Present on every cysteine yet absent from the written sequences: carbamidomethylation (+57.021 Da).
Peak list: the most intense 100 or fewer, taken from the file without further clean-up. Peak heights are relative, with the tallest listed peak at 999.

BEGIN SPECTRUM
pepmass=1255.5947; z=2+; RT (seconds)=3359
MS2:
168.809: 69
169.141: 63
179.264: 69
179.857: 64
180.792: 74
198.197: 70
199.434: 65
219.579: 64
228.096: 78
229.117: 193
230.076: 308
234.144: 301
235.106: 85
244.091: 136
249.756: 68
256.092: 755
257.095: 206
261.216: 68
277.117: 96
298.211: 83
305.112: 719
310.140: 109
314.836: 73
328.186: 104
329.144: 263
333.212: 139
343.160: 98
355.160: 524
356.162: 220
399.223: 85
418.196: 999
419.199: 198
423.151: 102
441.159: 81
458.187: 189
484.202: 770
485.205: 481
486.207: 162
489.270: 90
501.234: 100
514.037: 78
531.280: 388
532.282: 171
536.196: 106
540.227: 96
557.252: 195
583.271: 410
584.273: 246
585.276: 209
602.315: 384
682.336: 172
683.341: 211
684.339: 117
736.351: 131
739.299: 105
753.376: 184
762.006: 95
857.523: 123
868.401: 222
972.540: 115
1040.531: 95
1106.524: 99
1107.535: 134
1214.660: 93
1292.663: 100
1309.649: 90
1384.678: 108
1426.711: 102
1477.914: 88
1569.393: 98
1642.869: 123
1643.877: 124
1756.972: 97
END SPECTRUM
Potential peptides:
1. (ac)-FDIIAYYTGDSQLIDQYEVSK (about even, 40%)
Annotated peaks:
234.144 y2
277.117 a2
298.211 int IIA
305.112 b2
333.212 y3
418.196 b3
419.199 b3 isotope
531.280 b4
532.282 b4 isotope
536.196 int DQYE
602.315 b5
736.351 y6-NH3
753.376 y6
868.401 y7
1309.649 y11

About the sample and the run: The sample was obtained from Flavobacterium johnsoniae UW101. Experimental condition: strain: UW101; material: soluble fraction; extract: SDS-PAGE gel bands, trypsin digest. The proteins had been digested by trypsin. Data acquired on Orbitrap Fusion Lumos.